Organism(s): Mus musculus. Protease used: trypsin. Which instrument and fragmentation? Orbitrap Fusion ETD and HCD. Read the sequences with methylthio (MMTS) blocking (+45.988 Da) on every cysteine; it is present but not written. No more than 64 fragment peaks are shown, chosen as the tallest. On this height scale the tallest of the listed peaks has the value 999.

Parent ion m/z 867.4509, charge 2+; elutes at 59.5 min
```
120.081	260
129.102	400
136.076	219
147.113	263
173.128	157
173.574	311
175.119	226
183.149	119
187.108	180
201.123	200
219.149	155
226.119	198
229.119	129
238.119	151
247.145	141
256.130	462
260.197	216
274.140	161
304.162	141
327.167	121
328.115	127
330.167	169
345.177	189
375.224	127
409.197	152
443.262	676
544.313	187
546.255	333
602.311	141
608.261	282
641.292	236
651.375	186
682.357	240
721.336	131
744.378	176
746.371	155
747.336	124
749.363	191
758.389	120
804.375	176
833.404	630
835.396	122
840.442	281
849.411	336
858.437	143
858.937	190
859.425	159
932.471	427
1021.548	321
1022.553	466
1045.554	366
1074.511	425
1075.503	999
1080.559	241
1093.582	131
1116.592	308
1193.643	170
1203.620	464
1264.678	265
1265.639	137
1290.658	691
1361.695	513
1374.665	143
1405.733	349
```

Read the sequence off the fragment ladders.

Charge 2+ and m/z 867.4509 put the neutral mass of the precursor at 1732.887 Da.

With water plus a proton (19.018) as the starting point, the y ladder from the C-terminus reads:
y1 147.113: +128.095 = K
y3 409.197: +262.084 = perhaps C(+45.99) + L/I, or D + F, or M + M (order unknown)
y4 546.255: +137.058 = H
y6 746.371: +200.116 = perhaps L/I + S, or T + V (order unknown)
y7 833.404: +87.033 = S
y8 932.471: +99.067 = V
y9 1045.554: +113.083 = L/I
y10 1116.592: +71.038 = A
y11 1203.620: +87.028 = S
y12 1290.658: +87.038 = S
y13 1361.695: +71.037 = A
Delta mass, final y ion to intact peptide (MH+): 372.20 = an unresolved gap

b ladder as read from the N-terminus, with a proton (1.007) as the base:
b2 187.108: +186.101 = perhaps S + V (order unknown)
b3 274.140: +87.032 = S

Between the cleavages of b 274.140 and y 1361.695, by the precursor mass: 99.07 = V

Sequence with mass gaps: [gap 186.101]SVASSALVS[gap 200.116]H[gap 262.084]K. Any L could be I.

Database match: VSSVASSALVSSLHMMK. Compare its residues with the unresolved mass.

VS weighs 186.100, for the gap of 186.101.
SL weighs 200.116, for the gap of 200.116.
MM weighs 262.081, for the gap of 262.084.
Its calculated mass is 1732.885 Da, and the precursor gives 1732.887.

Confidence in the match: 99%
Marked peaks:
* 1290.658 = y12
* 833.404 = y7
* 1361.695 = y13
* 1203.620 = y11
* 256.130 = b3-H2O
* 932.471 = y8
* 129.102 = y1-H2O
* 1045.554 = y9
* 546.255 = y4
* 1116.592 = y10
* 147.113 = y1
* 858.937 = parent-NH3++
* 345.177 = internal SSVA
* 187.108 = b2
* 274.140 = b3
* 746.371 = y6
* 409.197 = y3
* 602.311 = y11++